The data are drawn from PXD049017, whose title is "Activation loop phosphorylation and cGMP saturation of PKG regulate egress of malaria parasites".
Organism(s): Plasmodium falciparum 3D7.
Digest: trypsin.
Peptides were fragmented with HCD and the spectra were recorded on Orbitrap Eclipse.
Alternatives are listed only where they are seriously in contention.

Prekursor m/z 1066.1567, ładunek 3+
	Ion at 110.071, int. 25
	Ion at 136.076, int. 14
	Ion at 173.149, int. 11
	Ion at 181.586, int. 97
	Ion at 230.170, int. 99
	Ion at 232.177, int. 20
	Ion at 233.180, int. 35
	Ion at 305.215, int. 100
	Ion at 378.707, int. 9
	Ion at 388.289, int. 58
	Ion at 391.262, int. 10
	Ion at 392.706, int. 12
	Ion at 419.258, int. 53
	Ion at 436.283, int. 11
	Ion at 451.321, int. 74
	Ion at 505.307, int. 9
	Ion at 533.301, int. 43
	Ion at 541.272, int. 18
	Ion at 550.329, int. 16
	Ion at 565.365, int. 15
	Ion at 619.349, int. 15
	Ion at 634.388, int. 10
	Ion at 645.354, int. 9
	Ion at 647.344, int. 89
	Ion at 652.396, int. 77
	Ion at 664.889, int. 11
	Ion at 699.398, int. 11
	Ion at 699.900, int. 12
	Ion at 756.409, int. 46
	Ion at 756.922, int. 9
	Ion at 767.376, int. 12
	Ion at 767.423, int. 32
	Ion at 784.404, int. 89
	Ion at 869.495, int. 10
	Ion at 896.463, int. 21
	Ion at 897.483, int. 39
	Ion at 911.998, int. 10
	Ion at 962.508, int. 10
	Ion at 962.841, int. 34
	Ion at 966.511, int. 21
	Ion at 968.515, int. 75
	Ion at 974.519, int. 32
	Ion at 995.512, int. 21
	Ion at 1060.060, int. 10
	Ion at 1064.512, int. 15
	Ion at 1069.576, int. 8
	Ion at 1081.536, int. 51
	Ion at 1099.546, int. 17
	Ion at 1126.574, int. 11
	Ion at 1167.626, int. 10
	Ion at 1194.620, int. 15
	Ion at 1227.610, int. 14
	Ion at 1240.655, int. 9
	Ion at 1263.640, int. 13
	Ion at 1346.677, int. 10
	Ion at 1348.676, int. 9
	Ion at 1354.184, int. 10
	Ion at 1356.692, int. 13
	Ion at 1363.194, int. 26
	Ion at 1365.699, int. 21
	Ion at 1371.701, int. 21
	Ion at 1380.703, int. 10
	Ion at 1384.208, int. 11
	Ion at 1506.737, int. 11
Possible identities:
- (tmtpro)-NNNHLS(ph)DIS(ph)QNS(ph)K(tmtpro)EDSNK(tmtpro)	strong, 95%
PTMs: a TMTpro tag on the N-terminus, phosphorylation on S6, phosphorylation on S9, phosphorylation on S12, a TMTpro tag on K13 and a TMTpro tag on K18
Chemical formula: C104[13C]21H208N31[15N]6O53P3
Intensity explained: 53%
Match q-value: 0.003
From protein: Heat shock protein 86 family protein (PF3D7_0708500, Q8IC04)
Species: Plasmodium falciparum
Observed mass: 3195.448 Da
Annotation: 305.215 (whole tag), 784.404 (b4), 647.344 (b3), 652.396 (y3), 451.321 (y1), 419.258 (b1), 1081.536 (b7-98), 756.409 (a4), 533.301 (b2), 897.483 (b5), 767.423 (y4), 110.071 (H immonium), 966.511 (b6-98), 896.463 (y5), 541.272 (b7-98^2), 565.365 (y2), 1194.620 (b8-98), 619.349 (a3), 767.376 (b4-17), 699.900 (y7-98^2 M+1), 392.706 (b4^2), 699.398 (y7-98^2), 664.889 (y6^2), 634.388 (y3-18), 869.495 (a5), 391.262 (a1), 505.307 (a2)